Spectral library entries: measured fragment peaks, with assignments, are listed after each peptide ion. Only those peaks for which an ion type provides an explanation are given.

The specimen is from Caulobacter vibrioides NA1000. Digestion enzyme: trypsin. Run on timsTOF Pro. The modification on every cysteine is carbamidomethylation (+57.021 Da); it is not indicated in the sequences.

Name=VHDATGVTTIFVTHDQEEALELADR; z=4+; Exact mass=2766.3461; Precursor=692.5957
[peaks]
361.187 ; intensité 23 [y_3]
382.190 ; intensité 10 [b_8-H2O++]
474.264 ; intensité 55 [y_4]
498.256 ; intensité 12 [b_10++]
581.264 ; intensité 46 [b_6]
585.299 ; intensité 7 [y_5-H2O]
603.313 ; intensité 100 [y_5]
680.339 ; intensité 36 [b_7]
713.336 ; intensité 17 [y_12++]
716.392 ; intensité 48 [y_6]
763.365 ; intensité 11 [b_8-H2O]
781.390 ; intensité 11 [b_8]
861.932 ; intensité 9 [b_16++]
864.419 ; intensité 23 [b_9-H2O]
882.431 ; intensité 14 [b_9]
926.451 ; intensité 11 [b_17++]
1026.497 ; intensité 17 [b_19++]
1045.522 ; intensité 20 [y_9]
1772.843 ; intensité 77 [y_15]
1885.925 ; intensité 14 [y_16]
P(correct): 99%

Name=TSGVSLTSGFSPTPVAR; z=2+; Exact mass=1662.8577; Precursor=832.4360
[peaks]
228.096 ; intensité 13 [b_3-H2O]
317.178 ; intensité 31 [a_4]
345.174 ; intensité 19 [b_4]
414.194 ; intensité 16 [b_5-H2O]
425.253 ; intensité 7 [y_4-NH3]
432.210 ; intensité 29 [b_5]
442.276 ; intensité 28 [y_4]
517.298 ; intensité 25 [a_6]
527.281 ; intensité 21 [b_6-H2O]
545.288 ; intensité 24 [b_6]
628.327 ; intensité 20 [b_7-H2O]
640.379 ; intensité 66 [y_6]
646.340 ; intensité 13 [b_7]
651.843 ; intensité 7 [y_13-NH3++]
715.371 ; intensité 15 [b_8-H2O]
727.409 ; intensité 66 [y_7]
772.386 ; intensité 12 [b_9-H2O]
874.478 ; intensité 20 [y_8]
931.500 ; intensité 76 [y_9]
937.457 ; intensité 9 [b_10]
1018.527 ; intensité 35 [y_10]
1019.537 ; intensité 41 [y_10 M+1]
1024.499 ; intensité 14 [b_11]
1119.576 ; intensité 58 [y_11]
1232.648 ; intensité 13 [y_12]
1319.692 ; intensité 16 [y_13]
1663.866 ; intensité 100 [precursor]
P(correct): 99%

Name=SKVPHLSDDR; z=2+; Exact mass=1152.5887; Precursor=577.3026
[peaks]
198.123 ; intensité 1 [b_2-H2O]
216.133 ; intensité 5 [b_2]
235.121 ; intensité 3 [internal-PH]
290.147 ; intensité 19 [y_2]
297.191 ; intensité 11 [b_3-H2O]
315.202 ; intensité 22 [b_3]
348.203 ; intensité 1 [internal-PHL]
371.679 ; intensité 14 [y_6++]
405.170 ; intensité 2 [y_3]
420.204 ; intensité 28 [y_7++]
469.739 ; intensité 9 [y_8++]
492.206 ; intensité 17 [y_4]
533.786 ; intensité 2 [y_9++]
550.267 ; intensité 11 [internal-PHLSD]
568.305 ; intensité 2 [precursor-H2O++]
605.287 ; intensité 23 [y_5]
662.402 ; intensité 4 [b_6]
665.285 ; intensité 2 [internal-PHLSDD]
742.347 ; intensité 35 [y_6]
821.385 ; intensité 3 [y_7-H2O]
839.400 ; intensité 100 [y_7]
864.461 ; intensité 5 [b_8]
938.472 ; intensité 31 [y_8]
979.499 ; intensité 1 [b_9]
1153.598 ; intensité 74 [precursor]
P(correct): 99%

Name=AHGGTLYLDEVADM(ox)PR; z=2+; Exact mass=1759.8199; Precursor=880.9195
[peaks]
323.145 ; intensité 5 [b_4]
406.180 ; intensité 4 [b_5-H2O]
419.202 ; intensité 5 [y_3]
509.281 ; intensité 5 [a_6]
537.281 ; intensité 9 [b_6]
588.241 ; intensité 2 [y_5-NH3]
682.326 ; intensité 2 [b_7-H2O]
686.320 ; intensité 2 [y_6-H2O]
700.344 ; intensité 6 [b_7]
813.432 ; intensité 8 [b_8]
845.389 ; intensité 8 [y_15++]
848.924 ; intensité 2 [precursor-CH4SO++]
871.905 ; intensité 9 [precursor-H2O++]
928.456 ; intensité 4 [b_9]
948.422 ; intensité 1 [y_8]
1061.496 ; intensité 2 [y_9]
1062.507 ; intensité 2 [y_9 M+1]
1224.547 ; intensité 2 [y_10]
1337.654 ; intensité 2 [y_11]
1760.828 ; intensité 100 [precursor]
P(correct): 99%